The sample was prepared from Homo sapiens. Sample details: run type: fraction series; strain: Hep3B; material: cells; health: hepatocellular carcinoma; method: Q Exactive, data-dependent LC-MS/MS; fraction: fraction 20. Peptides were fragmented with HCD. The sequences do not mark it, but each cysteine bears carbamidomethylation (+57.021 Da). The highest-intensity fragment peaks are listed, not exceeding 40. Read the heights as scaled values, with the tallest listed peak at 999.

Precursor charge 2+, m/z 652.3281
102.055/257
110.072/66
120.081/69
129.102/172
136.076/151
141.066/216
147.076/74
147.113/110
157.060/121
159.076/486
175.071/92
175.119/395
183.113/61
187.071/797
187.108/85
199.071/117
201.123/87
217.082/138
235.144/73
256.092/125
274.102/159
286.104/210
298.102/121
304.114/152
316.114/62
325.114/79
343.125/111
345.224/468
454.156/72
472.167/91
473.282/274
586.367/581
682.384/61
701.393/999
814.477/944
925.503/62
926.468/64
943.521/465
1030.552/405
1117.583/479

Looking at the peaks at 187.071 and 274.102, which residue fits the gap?
Taking the difference yields 87.031, in agreement with serine (S), residue mass 87.032.

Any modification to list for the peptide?
The answer is no.

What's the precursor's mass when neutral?
1302.642 Da, found by subtracting 1.00728 from the m/z and multiplying the difference by 2.

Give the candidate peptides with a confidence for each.
GESSELDLQGIR - 99%

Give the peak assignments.
701.393: y6+
814.477: y7+
187.071: b2+
586.367: y5+
159.076: a2+
1117.583: y10+
345.224: y3+
943.521: y8+
1030.552: y9+
175.119: y1+
473.282: y4+
102.055: imm. E
286.104: internal ESS-H2O
274.102: b3+
304.114: internal ESS
217.082: internal ES
256.092: b3-H2O+
157.060: internal SS-H2O
199.071: internal ES-H2O
343.125: b4-H2O+
175.071: internal SS
472.167: b5-H2O+
147.076: internal SS-CO
925.503: y8-H2O+

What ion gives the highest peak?
Peak at m/z 701.393, assigned y6+: the last 6 residues (DLQGIR), charge 1+.

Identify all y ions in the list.
y1, y3, y4, y5, y6, y7, y8, y9 and y10.

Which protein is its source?
Protein canopy homolog 2 (CNPY2, Q9Y2B0), residues 113 to 124.